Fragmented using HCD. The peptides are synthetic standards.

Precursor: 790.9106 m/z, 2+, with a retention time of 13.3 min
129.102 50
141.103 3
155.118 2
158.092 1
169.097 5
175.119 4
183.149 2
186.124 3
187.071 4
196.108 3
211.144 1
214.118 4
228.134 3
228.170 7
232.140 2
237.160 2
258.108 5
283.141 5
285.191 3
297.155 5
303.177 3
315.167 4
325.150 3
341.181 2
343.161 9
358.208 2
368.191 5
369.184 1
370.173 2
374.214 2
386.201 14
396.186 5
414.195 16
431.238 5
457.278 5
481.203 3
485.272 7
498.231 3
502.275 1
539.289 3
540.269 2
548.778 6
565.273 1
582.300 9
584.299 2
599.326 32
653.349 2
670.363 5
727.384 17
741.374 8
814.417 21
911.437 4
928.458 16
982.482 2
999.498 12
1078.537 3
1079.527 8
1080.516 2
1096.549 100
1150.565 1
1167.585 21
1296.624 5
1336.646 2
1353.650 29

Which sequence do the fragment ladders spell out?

From precursor m/z 790.9106 and charge 2+, the neutral mass comes to 1579.807 Da.

From a start of water plus a proton (19.018), the y ions read from the C-terminal end:
y1 175.119: +156.101 = R
y2 232.140: +57.021 = G
y3 303.177: +71.037 = A
y4 374.214: +71.037 = A
y5 431.238: +57.024 = G
y6 502.275: +71.037 = A
y7 599.326: +97.051 = P
y8 670.363: +71.037 = A
y9 727.384: +57.021 = G
y10 814.417: +87.033 = S
y11 928.458: +114.041 = N
y12 999.498: +71.040 = A
y13 1096.549: +97.051 = P
y14 1167.585: +71.036 = A
y15 1296.624: +129.039 = E
y16 1353.650: +57.026 = G
From the last y ion up to MH+: 227.16 = a gap consistent with K + V

The b ladder begins at 1.007 (a proton) and is read from the N-terminus:
b2 228.170: +227.163 = a gap consistent with K + V
b3 285.191: +57.021 = G
b5 485.272: +200.081 = a gap consistent with A + E

These steps get as far as [227.163 Da]GEAPANSGAPAGAAGR, leaving the gaps open.

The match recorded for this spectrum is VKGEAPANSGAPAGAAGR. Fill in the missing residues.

227.163 = VK (calculated 227.163)
Whole peptide: calculated 1579.807 Da, measured 1579.807.

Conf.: 0.99
Explained peaks: 175.119 y1 | 232.140 y2 | 303.177 y3 | 374.214 y4 | 431.238 y5 | 502.275 y6 | 599.326 y7 | 670.363 y8 | 727.384 y9 | 814.417 y10 | 928.458 y11 | 999.498 y12 | 1096.549 y13 | 548.778 y13(2+) | 1167.585 y14 | 584.299 y14(2+) | 1296.624 y15 | 1353.650 y16 | 741.374 y17(2+) | 228.170 b2 | 285.191 b3 | 485.272 b5 | 158.092 y1-NH3 | 582.300 y7-NH3 | 911.437 y11-NH3 | 1078.537 y13-H2O | 211.144 b2-NH3 | 457.278 a5 | 141.103 internal-AP-CO | 169.097 internal-AP | 186.124 internal-KG | 187.071 internal-GE | 258.108 internal-GEA | 283.141 internal-PAN | 297.155 internal-GAPA | 315.167 internal-KGE | 368.191 internal-PAGAA | 370.173 internal-PANS | 386.201 internal-KGEA | 498.231 internal-PANSGA